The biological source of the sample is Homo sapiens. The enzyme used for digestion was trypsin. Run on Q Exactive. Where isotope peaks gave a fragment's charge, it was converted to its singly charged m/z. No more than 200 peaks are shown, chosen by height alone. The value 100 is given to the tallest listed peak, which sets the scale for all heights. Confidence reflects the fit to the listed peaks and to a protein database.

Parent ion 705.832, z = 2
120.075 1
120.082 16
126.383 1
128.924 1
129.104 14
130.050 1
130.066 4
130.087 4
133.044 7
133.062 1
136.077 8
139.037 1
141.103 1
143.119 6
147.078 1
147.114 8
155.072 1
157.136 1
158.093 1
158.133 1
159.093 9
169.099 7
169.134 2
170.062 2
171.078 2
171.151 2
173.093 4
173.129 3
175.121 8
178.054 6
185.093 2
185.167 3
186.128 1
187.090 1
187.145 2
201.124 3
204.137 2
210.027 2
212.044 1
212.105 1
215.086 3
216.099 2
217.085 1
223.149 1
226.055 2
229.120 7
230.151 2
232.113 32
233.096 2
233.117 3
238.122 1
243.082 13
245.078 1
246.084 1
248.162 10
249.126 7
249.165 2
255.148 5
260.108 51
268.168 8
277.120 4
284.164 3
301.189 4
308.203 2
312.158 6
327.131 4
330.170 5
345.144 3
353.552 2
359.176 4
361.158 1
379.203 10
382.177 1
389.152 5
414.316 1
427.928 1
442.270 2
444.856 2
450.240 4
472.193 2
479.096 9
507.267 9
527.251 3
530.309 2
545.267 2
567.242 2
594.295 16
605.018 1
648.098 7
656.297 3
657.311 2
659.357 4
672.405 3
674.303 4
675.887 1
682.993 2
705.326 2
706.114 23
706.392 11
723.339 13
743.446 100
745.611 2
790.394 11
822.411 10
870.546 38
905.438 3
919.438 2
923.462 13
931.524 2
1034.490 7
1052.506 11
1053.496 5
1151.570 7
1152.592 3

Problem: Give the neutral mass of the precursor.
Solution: The value is 1409.649 Da, the product of (m/z − 1.00728) and 2.

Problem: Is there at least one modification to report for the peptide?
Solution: Yes. What should be reported: carbamidomethylation on C2.

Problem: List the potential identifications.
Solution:
* VC[Carbamidomethyl]VETVESGAMTK: 0.99

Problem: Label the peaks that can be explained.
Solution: {"260.108": "b2", "232.113": "a2", "594.295": "y6", "129.104": "y1-H2O", "923.462": "y9", "723.339": "y7", "1052.506": "y10", "248.162": "y2", "379.203": "y3", "822.411": "y8", "507.267": "y5", "147.114": "y1", "1151.570": "y11", "1034.490": "y10-H2O", "133.044": "imm. C(cam)", "312.158": "int. VET-H2O", "330.170": "int. VET", "389.152": "int. C[Carbamidomethyl]VE", "130.087": "y1-NH3", "450.240": "y4", "359.176": "b3", "656.297": "y12^2", "345.144": "int. ESGA", "233.117": "a2+i", "905.438": "y9-H2O", "216.099": "int. SGA", "249.165": "y2+i", "230.151": "y2-H2O", "361.158": "int. GAMT"}

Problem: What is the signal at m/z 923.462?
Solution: m/z 923.462: y9, the last 9 residues (TVESGAMTK), charge 1+.

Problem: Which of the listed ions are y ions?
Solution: y1, y2, y3, y4, y5, y6, y7, y8, y9, y10, y11 and y12.

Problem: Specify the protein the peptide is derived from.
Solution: Isocitrate dehydrogenase [NADP], mitochondrial (IDH2, P48735), residues 401 to 413.